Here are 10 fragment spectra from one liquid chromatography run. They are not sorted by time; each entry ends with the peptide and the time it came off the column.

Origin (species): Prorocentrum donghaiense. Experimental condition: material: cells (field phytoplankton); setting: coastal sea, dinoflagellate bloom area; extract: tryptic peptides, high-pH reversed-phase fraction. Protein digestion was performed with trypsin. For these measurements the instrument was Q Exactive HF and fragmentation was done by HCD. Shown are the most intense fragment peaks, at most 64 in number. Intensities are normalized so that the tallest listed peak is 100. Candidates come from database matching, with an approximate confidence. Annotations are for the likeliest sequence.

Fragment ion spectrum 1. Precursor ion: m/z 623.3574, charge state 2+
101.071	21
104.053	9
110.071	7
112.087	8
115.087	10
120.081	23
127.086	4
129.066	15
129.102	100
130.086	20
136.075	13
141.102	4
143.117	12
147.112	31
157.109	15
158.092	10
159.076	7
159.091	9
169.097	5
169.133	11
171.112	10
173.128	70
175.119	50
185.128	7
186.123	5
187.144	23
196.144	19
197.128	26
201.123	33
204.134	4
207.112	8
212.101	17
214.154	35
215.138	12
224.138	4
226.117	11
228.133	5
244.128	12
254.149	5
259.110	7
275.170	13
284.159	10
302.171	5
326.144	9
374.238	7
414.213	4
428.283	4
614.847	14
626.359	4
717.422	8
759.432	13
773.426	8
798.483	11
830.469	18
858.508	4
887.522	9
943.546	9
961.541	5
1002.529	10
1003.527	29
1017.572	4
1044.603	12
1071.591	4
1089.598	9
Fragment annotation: y1 175.12 | y8 961.54 | y9 1089.60 | b3 414.21 | b5 626.36 | b6 773.43 | b9 1071.59 | y1-H2O 157.11 | y1-NH3 158.09 | p-NH3++ 614.85 | imm Q 101.07 | imm R-NH3 112.09 | imm F 120.08
Best hit: RQEIVFIGQR
Match probability: 0.99
Alternatives: none close
Eluted at 28.7 min

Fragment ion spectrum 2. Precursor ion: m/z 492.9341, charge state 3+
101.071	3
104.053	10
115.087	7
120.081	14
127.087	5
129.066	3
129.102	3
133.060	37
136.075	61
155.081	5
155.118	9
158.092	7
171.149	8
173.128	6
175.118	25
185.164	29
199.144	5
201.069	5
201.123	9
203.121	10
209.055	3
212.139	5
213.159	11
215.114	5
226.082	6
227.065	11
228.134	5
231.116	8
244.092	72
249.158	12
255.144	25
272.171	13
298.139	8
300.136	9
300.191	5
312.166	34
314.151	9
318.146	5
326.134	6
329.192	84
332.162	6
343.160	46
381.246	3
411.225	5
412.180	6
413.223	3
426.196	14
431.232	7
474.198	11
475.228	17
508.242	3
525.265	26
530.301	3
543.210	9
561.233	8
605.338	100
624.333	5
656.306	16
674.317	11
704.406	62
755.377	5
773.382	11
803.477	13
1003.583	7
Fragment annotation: y1 175.12 | y2 272.17 | y3 329.19 | y5 605.34 | y6 704.41 | y7 803.48 | y9 1003.58 | b2 244.09 | b3 343.16 | b4 474.20 | b5 561.23 | b6 674.32 | b7 773.38 | y1-NH3 158.09 | y2-NH3 255.14 | y3-NH3 312.17 | y4-NH3 475.23 | b2-H2O 226.08 | b2-NH3 227.07 | b3-NH3 326.13 | b6-H2O 656.31 | b7-H2O 755.38 | int(GP-CO) 127.09 | int(GP) 155.08 | int(VV-CO) 171.15 | int(SL-CO) 173.13 | int(LV-CO) 185.16 | int(VV) 199.14 | int(SL) 201.12 | int(VM-CO) 203.12 | int(LV) 213.16 | int(QV) 228.13 | int(VM) 231.12 | int(VMS-H2O) 300.14 | int(SLV) 300.19 | int(MSL-H2O) 314.15 | int(VMS) 318.15 | int(MSL) 332.16 | int(VMSL) 431.23 | imm Q 101.07 | imm M 104.05 | imm Y 136.08
Best hit: DQVMSLVVLYGPR
Match probability: 0.99
Alternatives: none close
Eluted at 49.7 min

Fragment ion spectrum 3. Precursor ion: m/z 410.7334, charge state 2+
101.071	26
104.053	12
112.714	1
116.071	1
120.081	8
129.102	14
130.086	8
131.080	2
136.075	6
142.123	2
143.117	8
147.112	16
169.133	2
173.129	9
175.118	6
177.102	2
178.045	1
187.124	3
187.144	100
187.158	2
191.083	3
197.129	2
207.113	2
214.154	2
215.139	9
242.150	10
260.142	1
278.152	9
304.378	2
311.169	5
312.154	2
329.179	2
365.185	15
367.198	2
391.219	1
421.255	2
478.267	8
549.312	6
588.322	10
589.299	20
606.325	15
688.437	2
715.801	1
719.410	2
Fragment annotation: y1 147.11 | y2 278.15 | y3 365.19 | y4 478.27 | y5 606.33 | y6 719.41 | b2 215.14 | y1-H2O 129.10 | y1-NH3 130.09 | y2-H2O 260.14 | y5-NH3 589.30 | b2-H2O 197.13 | a2 187.14 | int(LQ-CO) 214.15 | int(LQ) 242.15 | int(QLS-H2O) 311.17 | int(QLS) 329.18 | imm Q 101.07 | imm M 104.05
Best hit: TLQLSMK
Match probability: 0.99
Alternatives: none close
Eluted at 26.6 min

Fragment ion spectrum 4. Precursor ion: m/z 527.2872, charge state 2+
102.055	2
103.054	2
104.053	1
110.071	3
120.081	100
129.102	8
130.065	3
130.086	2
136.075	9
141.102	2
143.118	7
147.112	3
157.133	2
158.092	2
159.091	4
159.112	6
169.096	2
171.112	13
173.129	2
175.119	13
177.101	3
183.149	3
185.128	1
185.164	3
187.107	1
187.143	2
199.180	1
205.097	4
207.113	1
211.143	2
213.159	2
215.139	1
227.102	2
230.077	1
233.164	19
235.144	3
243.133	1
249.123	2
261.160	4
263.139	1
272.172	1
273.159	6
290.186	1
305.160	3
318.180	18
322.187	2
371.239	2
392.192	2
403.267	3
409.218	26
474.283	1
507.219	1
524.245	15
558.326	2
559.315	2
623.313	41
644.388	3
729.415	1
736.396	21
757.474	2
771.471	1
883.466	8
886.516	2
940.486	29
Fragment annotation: y1 175.12 | y2 322.19 | y3 409.22 | y4 524.25 | y5 623.31 | y6 736.40 | y7 883.47 | y8 940.49 | b2 171.11 | b3 318.18 | y1-NH3 158.09 | y2-NH3 305.16 | y3-NH3 392.19 | y4-NH3 507.22 | a2 143.12 | a3 290.19 | int(GF-CO) 177.10 | int(IV-CO) 185.16 | int(GF) 205.10 | int(IV) 213.16 | int(FI-CO) 233.16 | int(FI) 261.16 | imm F 120.08
Best hit: IGFIVDSFR
Match probability: 0.99
Alternatives: none close
Eluted at 42.8 min

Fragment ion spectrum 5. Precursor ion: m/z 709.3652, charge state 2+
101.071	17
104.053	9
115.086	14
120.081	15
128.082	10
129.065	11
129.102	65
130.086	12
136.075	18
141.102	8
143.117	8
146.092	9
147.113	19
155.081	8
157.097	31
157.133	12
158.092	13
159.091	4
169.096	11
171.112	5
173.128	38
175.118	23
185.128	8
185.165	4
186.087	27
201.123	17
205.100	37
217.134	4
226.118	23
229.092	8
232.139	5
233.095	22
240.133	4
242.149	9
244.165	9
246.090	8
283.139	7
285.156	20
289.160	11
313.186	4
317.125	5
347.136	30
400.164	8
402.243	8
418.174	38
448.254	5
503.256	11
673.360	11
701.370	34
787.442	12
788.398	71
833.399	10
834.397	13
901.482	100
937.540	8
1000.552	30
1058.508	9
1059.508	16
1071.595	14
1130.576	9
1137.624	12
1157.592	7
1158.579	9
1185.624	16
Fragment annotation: y1 175.12 | y2 232.14 | y3 289.16 | y4 402.24 | y7 701.37 | y8 788.40 | y9 901.48 | y10 1000.55 | y11 1071.60 | y12 1185.62 | b2 233.10 | b3 347.14 | b4 418.17 | y1-NH3 158.09 | b4-H2O 400.16 | a2 205.10 | int(AV-CO) 143.12 | int(AV) 171.11 | int(LS-CO) 173.13 | int(NA) 186.09 | int(LS) 201.12 | int(QL) 242.15 | int(MN) 246.09 | int(NAV) 285.16 | int(MNA) 317.13 | imm Q 101.07 | imm M 104.05
Best hit: TMNAVLSGNQLGGR
Match probability: 0.99
Alternatives: none close
Eluted at 29.6 min

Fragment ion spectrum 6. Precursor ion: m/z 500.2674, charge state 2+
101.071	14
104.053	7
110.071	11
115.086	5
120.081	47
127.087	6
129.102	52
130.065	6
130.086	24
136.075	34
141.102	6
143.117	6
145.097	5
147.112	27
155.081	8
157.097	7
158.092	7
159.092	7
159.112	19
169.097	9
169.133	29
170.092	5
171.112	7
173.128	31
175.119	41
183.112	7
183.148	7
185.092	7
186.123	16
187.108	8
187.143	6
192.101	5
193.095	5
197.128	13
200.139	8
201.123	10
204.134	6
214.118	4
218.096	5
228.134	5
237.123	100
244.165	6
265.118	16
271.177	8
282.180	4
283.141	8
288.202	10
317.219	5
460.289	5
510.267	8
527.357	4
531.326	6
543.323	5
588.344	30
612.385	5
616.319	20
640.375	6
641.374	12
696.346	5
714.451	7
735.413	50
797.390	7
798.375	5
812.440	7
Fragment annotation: y1 175.12 | y2 288.20 | y4 460.29 | y5 531.33 | y6 588.34 | y7 735.41 | b2 265.12 | y1-NH3 158.09 | y2-NH3 271.18 | a2 237.12 | imm F 120.08 | imm Y 136.08
Best hit: TYFGAATLR
Match probability: 0.99
Alternatives: none close
Eluted at 30.6 min

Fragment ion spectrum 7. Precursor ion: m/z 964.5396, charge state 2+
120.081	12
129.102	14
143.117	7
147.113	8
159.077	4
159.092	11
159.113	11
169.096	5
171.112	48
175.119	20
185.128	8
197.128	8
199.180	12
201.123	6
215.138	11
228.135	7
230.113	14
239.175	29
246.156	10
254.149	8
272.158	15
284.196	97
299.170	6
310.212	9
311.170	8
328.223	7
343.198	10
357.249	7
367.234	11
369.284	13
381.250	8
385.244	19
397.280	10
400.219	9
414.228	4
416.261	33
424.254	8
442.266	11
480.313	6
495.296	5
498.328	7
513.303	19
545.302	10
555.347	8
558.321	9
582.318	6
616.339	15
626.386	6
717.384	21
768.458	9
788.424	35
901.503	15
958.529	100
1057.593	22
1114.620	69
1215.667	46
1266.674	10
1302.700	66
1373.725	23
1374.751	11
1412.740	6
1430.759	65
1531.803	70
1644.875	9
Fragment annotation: y1 175.12 | y2 246.16 | y4 416.26 | y5 545.30 | y6 616.34 | y7 717.38 | y8 788.42 | y9 901.50 | y10 958.53 | y11 1057.59 | y12 1114.62 | y13 1215.67 | y14 1302.70 | y15 1373.73 | y16 1430.76 | y17 1531.80 | y18 1644.88 | b2 171.11 | b3 284.20 | b4 397.28 | b5 498.33 | b6 555.35 | b7 626.39 | y16-H2O 1412.74 | b5-H2O 480.31 | a2 143.12 | a4 369.28 | int(TG) 159.08 | int(AI) 185.13 | int(IT-H2O) 197.13 | int(IT) 215.14 | int(TGA) 230.11 | int(ITG-H2O) 254.15 | int(ITG) 272.16 | int(IIT-H2O) 310.21 | int(IIT) 328.22 | int(ITGA) 343.20 | int(IITG) 385.24
Best hit: VAIITGASTGVGLATAEGLAR
Match probability: 0.99
Alternatives: none close
Eluted at 42.8 min

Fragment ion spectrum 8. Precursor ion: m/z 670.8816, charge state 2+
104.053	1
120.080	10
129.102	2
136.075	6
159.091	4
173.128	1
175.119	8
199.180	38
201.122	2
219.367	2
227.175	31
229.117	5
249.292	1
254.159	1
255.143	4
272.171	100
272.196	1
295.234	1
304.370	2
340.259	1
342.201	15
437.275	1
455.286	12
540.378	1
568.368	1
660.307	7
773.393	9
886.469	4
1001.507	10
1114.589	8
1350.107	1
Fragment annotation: y1 175.12 | y2 272.17 | y5 660.31 | y6 773.39 | y7 886.47 | y8 1001.51 | y9 1114.59 | b2 227.18 | b3 340.26 | b4 455.29 | b5 568.37 | y2-H2O 254.16 | y2-NH3 255.14 | b4-H2O 437.28 | a2 199.18 | a5 540.38 | int(ID-CO) 201.12 | int(ID) 229.12 | int(LID) 342.20 | imm W 159.09
Best hit: LLIDILWSDPR
Match probability: 0.99
Alternatives: none close
Eluted at 54.9 min

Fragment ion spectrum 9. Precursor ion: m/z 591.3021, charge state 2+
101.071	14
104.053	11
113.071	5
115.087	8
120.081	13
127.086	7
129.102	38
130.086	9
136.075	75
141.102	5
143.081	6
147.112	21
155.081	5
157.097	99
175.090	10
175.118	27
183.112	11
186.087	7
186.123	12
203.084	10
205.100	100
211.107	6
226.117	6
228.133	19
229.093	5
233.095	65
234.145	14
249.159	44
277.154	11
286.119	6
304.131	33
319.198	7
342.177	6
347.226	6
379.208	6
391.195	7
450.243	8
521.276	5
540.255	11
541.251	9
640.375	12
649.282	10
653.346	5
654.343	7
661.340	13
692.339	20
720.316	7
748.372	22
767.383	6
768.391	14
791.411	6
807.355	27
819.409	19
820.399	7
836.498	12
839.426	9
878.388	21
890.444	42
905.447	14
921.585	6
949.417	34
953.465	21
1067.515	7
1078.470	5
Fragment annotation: y1 147.11 | y3 319.20 | y4 450.24 | y5 521.28 | y7 692.34 | y8 791.41 | y9 905.45 | b2 277.15 | b3 391.20 | b6 661.34 | y1-H2O 129.10 | y1-NH3 130.09 | a2 249.16 | int(AMT) 304.13 | int(VGNA) 342.18 | imm M 104.05 | imm Y 136.08
Best hit: YLNVGNAMTAK
Match probability: 0.99
Alternatives: none close
Eluted at 28.2 min

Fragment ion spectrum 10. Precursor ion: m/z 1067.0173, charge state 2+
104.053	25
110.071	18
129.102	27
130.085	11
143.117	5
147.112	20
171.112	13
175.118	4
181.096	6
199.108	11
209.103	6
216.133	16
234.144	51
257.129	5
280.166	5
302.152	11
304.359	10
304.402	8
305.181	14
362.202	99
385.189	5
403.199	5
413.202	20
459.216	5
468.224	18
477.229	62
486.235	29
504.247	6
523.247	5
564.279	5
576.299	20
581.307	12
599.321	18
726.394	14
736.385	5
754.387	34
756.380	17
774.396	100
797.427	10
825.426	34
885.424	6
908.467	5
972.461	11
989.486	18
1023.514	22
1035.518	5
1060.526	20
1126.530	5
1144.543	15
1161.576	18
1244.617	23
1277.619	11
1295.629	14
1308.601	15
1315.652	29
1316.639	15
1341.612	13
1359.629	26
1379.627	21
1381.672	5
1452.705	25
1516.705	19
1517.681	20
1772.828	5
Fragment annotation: y1 147.11 | y2 234.14 | y3 305.18 | y4 362.20 | y5 477.23 | y6 576.30 | y8 774.40 | y10 989.49 | y11 1060.53 | y12 1161.58 | y13 1308.60 | y15 1516.71 | b2 171.11 | b3 302.15 | b4 403.20 | b5 504.25 | b7 754.39 | b8 825.43 | b9 972.46 | b11 1144.54 | b13 1359.63 | y1-H2O 129.10 | y1-NH3 130.09 | y2-H2O 216.13 | y5-H2O 459.22 | y8-H2O 756.38 | y9-NH3 885.42 | y14-CH4SO 1315.65 | y15-CH4SO 1452.71 | b4-H2O 385.19 | b5-H2O 486.24 | b6-H2O 599.32 | b7-H2O 736.39 | b9-CH4SO 908.47 | b11-H2O 1126.53 | b13-CH4SO 1295.63 | b13-H2O 1341.61 | a2 143.12 | a7 726.39 | a8 797.43 | int(PT-H2O) 181.10 | int(PT) 199.11 | int(HA) 209.10 | int(PTVD) 413.20 | imm M 104.05 | imm H 110.07
Best hit: GLMTTIHAM[Oxidation]TASQPTVDGASK
Match probability: 0.99
Alternatives: none close
Eluted at 28.4 min